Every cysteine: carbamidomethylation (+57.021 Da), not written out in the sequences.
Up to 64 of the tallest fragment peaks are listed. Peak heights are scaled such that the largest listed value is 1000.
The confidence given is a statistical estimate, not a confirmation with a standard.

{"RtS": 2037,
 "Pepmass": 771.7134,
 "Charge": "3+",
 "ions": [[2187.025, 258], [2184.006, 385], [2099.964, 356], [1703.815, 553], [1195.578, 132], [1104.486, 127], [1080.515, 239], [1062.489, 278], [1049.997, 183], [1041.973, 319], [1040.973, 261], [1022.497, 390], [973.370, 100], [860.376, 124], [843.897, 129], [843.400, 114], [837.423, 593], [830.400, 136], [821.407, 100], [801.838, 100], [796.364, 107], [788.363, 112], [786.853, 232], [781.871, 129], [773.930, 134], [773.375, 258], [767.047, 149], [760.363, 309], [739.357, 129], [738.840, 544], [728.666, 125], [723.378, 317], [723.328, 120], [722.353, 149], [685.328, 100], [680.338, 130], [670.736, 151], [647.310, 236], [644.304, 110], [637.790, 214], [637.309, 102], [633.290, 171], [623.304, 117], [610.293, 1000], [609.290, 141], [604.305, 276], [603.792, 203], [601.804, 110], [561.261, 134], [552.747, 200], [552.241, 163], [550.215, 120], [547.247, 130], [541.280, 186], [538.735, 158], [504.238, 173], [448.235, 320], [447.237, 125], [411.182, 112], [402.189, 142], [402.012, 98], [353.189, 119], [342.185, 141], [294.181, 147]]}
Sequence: LTGSYYHNANLGNANIYSANR [fairly high]
Calculated mass: 2312.0934 Da
Precursor mass error: +10.8 ppm
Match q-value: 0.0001
Species: Flavobacterium johnsoniae
Order taken from the database: L1-T2, G3-Y6, H7-A9, L11-G12, N13-A14, S18-R21
Assignments:
610.293 y5
837.423 y7
1703.815 b16
738.840 b14^2+
1022.497 y9
723.378 y6
1062.489 y10-NH3
1040.973 y19-H2O^2+
786.853 b15-H2O^2+
637.790 b12-NH3^2+
552.747 b10-NH3^2+
1049.997 y19^2+
504.238 b9^2+
552.241 b10-H2O^2+
609.290 b11-NH3^2+
561.261 b10^2+
680.338 y13-H2O^2+
843.897 b16-NH3^2+
1104.486 b10-NH3
447.237 y4
353.189 y6-H2O^2+
843.400 b16-H2O^2+
637.309 b12-H2O^2+
685.328 b6

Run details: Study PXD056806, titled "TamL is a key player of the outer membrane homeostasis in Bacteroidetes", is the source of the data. The sample under study is from Flavobacterium johnsoniae. Recorded for this sample: medium: CYE medium. Peptides were produced with trypsin as the protease. The data come from timsTOF Pro.